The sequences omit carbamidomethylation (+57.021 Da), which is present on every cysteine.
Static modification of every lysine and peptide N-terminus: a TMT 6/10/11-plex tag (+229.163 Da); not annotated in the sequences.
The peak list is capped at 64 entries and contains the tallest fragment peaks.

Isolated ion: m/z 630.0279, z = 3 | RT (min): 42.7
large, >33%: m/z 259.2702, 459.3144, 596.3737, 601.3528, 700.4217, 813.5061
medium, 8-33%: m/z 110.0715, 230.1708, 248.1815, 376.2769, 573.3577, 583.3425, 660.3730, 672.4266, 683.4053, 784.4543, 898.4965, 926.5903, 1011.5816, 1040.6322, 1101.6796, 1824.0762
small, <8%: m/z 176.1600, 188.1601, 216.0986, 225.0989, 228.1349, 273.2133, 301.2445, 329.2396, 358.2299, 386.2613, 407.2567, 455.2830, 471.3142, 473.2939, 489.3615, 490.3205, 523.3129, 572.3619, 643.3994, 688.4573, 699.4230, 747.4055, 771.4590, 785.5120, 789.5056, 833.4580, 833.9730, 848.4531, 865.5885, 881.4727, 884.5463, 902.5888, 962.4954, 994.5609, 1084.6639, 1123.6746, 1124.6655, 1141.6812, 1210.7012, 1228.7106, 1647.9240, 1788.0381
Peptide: VGSQVIINTSHM[Oxidation]K, very high
Modified residues: oxidation on M12
Calculated monoisotopic mass: 1887.0654 Da
Backbone bonds with an ion: 12 of 12
Protein's organism: Bacillus subtilis
Residues whose order the peaks leave open: none
Explained peaks:
  110.0715 imm. H
  216.0986 int SQ
  225.0989 int SH
  228.1349 int QV
  230.1708 intact tag
  301.2445 a1
  329.2396 b1
  376.2769 y1
  386.2613 b2
  455.2830 b3-H2O
  459.3144 y2-CH4SO
  473.2939 b3
  523.3129 y2
  573.3577 a4
  583.3425 b4-H2O
  596.3737 y3-CH4SO
  601.3528 b4
  660.3730 y3
  672.4266 a5
  683.4053 y4-CH4SO
  700.4217 b5
  747.4055 y4
  784.4543 y5-CH4SO
  785.5120 a6
  813.5061 b6
  848.4531 y5
  898.4965 y6-CH4SO
  926.5903 b7
  962.4954 y6
  1011.5816 y7-CH4SO
  1040.6322 b8
  1123.6746 b9-H2O
  1124.6655 b9-NH3
  1141.6812 b9
  1210.7012 b10-H2O
  1228.7106 b10
Probable co-eluting peptide: QITAQIK, charge 2, m/z 630.41; its peaks: b2 471.3142, y2 489.3615, b3 572.3619, b4 643.3994, y4 688.4573, b5 771.4590, y5 789.5056, b6 884.5463, y6 902.5888

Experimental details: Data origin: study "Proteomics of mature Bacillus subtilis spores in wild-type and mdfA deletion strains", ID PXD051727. organism=Bacillus subtilis PY79. The sample: strain: PY79; material: mature spores; extract: high pH reversed-phase peptide fraction; fraction: 6. Protease used: trypsin. Instrument for these spectra: Orbitrap Fusion.